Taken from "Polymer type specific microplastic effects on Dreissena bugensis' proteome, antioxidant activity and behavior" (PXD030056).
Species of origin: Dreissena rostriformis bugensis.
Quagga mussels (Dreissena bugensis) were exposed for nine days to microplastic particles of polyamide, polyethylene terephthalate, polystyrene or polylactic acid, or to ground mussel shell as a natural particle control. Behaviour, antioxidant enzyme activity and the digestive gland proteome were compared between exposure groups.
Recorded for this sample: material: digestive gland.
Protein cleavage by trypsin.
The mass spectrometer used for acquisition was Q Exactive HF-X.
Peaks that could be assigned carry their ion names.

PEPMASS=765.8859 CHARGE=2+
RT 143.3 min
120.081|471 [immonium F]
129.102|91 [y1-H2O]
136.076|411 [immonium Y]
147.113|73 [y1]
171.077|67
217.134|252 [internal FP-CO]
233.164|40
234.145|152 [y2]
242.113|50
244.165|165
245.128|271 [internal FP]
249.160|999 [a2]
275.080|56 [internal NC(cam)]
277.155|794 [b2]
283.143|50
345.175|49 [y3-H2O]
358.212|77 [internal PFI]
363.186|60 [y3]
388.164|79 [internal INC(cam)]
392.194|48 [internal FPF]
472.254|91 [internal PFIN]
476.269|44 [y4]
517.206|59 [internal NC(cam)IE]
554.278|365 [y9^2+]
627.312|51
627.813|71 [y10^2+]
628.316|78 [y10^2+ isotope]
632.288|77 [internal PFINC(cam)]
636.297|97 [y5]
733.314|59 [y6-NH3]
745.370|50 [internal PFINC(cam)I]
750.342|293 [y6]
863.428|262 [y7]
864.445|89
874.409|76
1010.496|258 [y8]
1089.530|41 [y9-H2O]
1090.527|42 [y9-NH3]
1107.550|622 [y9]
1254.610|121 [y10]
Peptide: IYFPFINC(cam)IESK
How sure: almost certain
Theoretical neutral mass: 1529.7588 Da
Cleavages seen: 10 of 11
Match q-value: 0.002
Precursor neutral mass: 1529.757 Da